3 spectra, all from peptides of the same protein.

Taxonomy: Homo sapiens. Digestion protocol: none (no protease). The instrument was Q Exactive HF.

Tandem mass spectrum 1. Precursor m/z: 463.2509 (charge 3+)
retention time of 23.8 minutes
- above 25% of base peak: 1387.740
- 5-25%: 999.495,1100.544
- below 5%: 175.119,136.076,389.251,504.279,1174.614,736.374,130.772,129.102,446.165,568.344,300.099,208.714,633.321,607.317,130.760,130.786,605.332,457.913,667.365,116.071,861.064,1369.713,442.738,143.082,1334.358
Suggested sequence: GRIRSNAEDTLR
ID confidence: 99%
Interpreted peaks: 175.119 (y1); 389.251 (y3); 442.738 (b8 2+); 504.279 (y4); 607.317 (b11 2+); 633.321 (y5); 667.365 (b6-NH3); 999.495 (b9); 1100.544 (b10); 1174.614 (y10); 1387.740 (p)

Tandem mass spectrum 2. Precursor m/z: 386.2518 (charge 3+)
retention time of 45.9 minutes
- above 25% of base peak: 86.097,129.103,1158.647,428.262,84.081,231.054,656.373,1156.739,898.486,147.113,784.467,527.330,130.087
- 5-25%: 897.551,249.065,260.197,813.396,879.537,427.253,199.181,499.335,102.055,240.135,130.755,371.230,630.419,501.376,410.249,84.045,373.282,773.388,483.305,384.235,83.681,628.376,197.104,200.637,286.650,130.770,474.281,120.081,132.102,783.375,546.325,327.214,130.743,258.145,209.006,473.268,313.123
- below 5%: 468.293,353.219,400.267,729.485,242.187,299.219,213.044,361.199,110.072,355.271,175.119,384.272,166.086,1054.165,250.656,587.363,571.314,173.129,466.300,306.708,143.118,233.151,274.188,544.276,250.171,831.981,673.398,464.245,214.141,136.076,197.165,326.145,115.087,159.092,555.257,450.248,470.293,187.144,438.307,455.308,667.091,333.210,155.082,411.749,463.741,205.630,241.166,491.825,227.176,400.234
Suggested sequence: GRITVEKIIK
ID confidence: 99%
Interpreted peaks: 84.045 (immonium E-H2O); 84.081 (immonium K-NH3); 86.097 (immonium L/I); 102.055 (immonium E); 129.103 (y1-H2O); 130.087 (y1-NH3); 147.113 (y1); 187.144 (y3 2+); 197.104 (b2-NH3); 205.630 (b4-H2O 2+); 242.187 (y2-H2O); 260.197 (y2); 299.219 (a3); 306.708 (y5-H2O 2+); 327.214 (b3); 353.219 (internal EKI-H2O); 355.271 (y3-H2O); 371.230 (internal EKI); 373.282 (y3); 400.267 (a4); 410.249 (b4-H2O); 428.262 (b4); 499.335 (a5); 501.376 (y4); 527.330 (b5); 628.376 (a6); 630.419 (y5); 656.373 (b6); 729.485 (y6); 784.467 (b7); 879.537 (b8-H2O); 897.551 (b8); 1156.739 (p)

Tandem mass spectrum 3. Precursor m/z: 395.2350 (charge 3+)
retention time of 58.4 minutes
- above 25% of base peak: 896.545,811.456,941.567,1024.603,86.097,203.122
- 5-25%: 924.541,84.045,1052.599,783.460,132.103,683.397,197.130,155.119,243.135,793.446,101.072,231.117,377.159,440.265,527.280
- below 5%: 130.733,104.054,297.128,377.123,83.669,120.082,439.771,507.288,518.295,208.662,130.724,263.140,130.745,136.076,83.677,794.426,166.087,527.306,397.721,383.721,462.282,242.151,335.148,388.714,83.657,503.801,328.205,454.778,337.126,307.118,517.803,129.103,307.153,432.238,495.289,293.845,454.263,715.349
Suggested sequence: QRLREQLQL
ID confidence: 99%
Interpreted peaks: 84.045 (immonium E-H2O); 86.097 (immonium L/I); 101.072 (a1); 132.103 (y1); 242.151 (y2-H2O); 243.135 (y2-NH3); 397.721 (b6-NH3 2+); 454.263 (b7-NH3 2+); 517.803 (b8-H2O 2+); 518.295 (b8-NH3 2+); 683.397 (b5); 783.460 (a6); 793.446 (b6-H2O); 794.426 (b6-NH3); 811.456 (b6); 896.545 (a7); 924.541 (b7); 1024.603 (a8); 1052.599 (b8)

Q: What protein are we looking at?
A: Plectin (PLEC, Q15149).